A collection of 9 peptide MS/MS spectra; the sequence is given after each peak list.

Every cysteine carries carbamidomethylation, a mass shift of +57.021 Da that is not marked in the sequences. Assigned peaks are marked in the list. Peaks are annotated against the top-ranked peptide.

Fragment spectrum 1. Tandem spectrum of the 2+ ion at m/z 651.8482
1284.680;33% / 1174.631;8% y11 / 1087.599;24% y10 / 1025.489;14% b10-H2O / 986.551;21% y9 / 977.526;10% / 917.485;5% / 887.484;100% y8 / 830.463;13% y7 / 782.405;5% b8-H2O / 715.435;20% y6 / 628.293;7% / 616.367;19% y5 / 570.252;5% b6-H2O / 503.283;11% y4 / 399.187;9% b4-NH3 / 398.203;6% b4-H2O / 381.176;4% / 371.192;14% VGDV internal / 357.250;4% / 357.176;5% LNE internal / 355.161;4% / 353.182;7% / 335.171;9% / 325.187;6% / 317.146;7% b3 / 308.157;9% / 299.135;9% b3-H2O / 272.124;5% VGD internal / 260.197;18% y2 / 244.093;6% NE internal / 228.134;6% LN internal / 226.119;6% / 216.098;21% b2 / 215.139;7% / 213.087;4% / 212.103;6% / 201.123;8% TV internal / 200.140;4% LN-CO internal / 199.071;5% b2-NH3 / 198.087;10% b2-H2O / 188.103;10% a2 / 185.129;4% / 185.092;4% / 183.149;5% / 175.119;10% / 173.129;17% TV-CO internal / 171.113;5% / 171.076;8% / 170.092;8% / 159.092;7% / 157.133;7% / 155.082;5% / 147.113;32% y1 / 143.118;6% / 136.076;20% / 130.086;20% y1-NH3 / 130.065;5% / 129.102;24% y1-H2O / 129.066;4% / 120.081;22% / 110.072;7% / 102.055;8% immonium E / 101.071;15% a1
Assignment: QSTVGDVLNEIK [near certain]

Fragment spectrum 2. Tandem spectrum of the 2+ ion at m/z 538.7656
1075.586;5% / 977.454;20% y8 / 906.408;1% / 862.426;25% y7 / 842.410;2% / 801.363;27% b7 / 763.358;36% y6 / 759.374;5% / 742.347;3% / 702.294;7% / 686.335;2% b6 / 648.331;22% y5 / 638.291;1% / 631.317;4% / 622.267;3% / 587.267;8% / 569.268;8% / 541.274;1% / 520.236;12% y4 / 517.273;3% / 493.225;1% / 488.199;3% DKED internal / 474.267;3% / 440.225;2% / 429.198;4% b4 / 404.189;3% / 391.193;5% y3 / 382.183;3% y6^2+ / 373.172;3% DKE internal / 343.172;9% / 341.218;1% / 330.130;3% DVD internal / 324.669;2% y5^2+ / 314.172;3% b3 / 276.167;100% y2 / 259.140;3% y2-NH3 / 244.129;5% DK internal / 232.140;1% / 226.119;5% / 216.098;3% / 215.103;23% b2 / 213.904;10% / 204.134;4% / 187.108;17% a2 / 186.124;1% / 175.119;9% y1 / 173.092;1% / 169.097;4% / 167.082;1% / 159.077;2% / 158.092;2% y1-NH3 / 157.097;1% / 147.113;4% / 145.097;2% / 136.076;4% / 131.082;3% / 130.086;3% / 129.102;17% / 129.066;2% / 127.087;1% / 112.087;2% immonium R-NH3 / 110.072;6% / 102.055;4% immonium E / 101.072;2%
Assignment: VDVDKEDTR [near certain]

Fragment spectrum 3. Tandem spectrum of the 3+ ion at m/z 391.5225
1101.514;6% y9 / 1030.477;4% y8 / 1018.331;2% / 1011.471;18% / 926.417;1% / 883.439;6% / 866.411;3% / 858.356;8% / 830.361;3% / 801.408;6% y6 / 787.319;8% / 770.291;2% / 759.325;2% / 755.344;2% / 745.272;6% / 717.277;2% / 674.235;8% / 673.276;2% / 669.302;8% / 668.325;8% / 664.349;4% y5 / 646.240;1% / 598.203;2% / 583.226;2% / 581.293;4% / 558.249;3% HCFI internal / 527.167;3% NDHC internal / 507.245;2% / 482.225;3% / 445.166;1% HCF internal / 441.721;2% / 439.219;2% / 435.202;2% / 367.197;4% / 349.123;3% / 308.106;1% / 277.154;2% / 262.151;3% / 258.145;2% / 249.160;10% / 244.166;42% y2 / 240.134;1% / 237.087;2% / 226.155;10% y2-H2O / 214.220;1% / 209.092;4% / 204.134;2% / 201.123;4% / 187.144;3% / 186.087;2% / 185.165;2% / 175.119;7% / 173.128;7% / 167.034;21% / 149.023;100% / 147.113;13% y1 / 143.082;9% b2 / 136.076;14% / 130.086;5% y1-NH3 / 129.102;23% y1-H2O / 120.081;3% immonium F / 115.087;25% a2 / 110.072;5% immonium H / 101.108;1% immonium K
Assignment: AANDHCFIPK [near certain]

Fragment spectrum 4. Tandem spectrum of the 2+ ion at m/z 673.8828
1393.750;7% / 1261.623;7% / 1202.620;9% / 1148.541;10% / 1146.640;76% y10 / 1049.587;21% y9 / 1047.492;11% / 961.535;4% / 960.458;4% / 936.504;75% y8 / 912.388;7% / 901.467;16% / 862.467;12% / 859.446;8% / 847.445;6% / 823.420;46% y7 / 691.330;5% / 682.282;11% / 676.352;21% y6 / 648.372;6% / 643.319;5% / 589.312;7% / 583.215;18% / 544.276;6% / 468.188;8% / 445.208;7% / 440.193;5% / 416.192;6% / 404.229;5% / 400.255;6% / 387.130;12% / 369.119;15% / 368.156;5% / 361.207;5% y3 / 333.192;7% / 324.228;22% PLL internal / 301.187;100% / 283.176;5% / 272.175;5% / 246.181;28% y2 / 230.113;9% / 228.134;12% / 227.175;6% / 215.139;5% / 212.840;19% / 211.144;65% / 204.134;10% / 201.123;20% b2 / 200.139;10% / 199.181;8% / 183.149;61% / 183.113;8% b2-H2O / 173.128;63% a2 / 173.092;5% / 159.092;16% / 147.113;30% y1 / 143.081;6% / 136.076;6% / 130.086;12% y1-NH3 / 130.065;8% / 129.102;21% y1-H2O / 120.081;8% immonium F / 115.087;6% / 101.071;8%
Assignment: TVPLLFSEVDVK [near certain]

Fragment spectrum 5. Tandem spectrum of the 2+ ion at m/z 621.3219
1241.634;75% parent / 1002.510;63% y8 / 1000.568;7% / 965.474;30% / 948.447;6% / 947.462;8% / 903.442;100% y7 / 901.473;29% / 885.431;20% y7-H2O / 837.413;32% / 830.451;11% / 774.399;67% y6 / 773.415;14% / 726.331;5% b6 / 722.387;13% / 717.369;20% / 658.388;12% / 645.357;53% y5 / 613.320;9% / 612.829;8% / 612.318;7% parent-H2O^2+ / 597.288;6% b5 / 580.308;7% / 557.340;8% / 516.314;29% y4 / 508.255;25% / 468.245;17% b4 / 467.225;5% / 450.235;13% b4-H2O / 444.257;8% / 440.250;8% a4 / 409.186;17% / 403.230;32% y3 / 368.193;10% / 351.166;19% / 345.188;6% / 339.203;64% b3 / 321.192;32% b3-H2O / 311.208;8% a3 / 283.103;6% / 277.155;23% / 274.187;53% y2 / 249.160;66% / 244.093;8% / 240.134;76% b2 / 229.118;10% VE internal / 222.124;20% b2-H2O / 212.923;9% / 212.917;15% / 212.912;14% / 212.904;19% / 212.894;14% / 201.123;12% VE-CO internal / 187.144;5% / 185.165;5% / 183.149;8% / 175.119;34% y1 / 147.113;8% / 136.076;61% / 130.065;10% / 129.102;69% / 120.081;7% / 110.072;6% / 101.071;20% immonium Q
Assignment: [-17.0265]-QKVEEEIEVR [near certain]

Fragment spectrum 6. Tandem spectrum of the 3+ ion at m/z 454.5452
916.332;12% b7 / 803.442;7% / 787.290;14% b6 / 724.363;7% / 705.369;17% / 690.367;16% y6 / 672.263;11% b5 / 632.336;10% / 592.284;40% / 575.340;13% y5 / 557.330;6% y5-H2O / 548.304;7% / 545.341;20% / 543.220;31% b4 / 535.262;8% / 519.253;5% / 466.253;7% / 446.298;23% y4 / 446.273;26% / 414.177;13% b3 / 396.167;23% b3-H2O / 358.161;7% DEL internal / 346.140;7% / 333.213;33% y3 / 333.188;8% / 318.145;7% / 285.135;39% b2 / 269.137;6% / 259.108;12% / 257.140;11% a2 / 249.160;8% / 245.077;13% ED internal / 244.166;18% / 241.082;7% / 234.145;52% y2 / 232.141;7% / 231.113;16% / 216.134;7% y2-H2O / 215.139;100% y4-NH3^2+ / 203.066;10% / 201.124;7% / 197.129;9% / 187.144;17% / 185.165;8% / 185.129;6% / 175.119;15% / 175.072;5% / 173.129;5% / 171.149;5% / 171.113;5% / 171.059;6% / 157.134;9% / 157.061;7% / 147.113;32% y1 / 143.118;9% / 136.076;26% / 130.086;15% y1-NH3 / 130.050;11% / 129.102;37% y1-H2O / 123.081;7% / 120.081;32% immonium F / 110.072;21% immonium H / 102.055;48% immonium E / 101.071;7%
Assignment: HFEEEDELVSK [near certain]

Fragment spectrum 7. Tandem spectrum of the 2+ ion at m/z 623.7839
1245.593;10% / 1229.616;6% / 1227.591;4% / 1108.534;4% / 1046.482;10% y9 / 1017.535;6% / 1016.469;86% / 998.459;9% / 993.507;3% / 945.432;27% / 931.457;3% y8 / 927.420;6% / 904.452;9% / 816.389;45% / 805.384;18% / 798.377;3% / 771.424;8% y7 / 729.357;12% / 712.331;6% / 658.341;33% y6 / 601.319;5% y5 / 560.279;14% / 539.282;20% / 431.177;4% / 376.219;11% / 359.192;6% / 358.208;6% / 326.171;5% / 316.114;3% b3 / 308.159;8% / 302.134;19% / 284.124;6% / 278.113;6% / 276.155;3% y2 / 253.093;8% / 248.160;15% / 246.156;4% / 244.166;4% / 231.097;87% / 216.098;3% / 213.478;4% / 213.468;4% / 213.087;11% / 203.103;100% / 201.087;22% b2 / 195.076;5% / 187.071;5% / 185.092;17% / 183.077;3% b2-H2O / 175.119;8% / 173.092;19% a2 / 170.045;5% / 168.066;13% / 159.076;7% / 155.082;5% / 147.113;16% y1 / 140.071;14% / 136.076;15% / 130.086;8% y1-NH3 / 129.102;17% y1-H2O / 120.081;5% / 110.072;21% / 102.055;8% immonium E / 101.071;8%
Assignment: AEDCIGPEVEK [near certain]

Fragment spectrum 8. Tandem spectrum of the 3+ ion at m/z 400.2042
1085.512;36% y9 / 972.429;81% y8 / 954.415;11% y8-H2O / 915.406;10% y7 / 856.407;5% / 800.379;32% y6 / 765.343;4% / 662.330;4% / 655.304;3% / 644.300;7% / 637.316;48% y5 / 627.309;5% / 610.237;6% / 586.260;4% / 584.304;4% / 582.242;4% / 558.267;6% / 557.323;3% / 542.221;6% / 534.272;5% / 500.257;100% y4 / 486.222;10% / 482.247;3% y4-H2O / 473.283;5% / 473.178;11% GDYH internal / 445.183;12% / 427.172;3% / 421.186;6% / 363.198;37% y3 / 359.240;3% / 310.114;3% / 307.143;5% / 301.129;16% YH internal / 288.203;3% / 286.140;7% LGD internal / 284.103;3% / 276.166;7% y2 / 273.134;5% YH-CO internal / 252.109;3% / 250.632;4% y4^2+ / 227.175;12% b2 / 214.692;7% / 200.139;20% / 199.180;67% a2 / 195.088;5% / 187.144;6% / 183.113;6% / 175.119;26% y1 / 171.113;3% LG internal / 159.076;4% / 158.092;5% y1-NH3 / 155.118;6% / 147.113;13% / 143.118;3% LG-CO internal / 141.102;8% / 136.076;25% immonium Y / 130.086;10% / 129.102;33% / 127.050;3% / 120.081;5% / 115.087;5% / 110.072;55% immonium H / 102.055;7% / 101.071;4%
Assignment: LLGDYHHSTR [near certain]

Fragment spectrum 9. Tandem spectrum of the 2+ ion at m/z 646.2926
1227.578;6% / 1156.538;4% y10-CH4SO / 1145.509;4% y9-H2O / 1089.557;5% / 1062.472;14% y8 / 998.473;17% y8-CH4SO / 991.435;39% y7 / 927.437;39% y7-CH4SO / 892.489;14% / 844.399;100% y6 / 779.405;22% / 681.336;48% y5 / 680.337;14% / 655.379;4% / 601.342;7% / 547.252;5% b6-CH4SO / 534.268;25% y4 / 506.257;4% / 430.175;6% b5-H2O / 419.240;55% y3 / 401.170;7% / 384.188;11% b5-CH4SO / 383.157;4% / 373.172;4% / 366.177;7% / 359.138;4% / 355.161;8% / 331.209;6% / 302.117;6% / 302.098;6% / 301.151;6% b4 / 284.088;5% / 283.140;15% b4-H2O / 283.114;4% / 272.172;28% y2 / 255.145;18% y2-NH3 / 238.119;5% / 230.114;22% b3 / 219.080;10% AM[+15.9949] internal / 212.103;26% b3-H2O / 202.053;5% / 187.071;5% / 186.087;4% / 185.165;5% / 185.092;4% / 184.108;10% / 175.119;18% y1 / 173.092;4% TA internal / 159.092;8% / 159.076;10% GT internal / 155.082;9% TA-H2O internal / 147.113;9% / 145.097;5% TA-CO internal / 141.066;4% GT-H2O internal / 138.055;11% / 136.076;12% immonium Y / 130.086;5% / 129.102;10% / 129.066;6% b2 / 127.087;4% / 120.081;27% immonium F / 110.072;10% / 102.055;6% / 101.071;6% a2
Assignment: AGTAM[+15.9949]YFDFPR [near certain]

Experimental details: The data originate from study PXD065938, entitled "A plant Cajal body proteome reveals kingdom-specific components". Source species: Nicotiana benthamiana. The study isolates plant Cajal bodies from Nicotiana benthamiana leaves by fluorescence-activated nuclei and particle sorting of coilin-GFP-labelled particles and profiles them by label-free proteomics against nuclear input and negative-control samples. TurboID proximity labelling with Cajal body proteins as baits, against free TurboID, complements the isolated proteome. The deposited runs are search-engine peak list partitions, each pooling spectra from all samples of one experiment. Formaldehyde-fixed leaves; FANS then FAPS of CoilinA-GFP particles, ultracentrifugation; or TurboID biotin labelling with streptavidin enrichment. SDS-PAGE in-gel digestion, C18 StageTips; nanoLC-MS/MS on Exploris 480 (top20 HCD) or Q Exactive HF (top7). The proteins underwent trypsin digestion. The peak lists were processed by MaxQuant, which moves fragments of known charge to their 1+ m/z.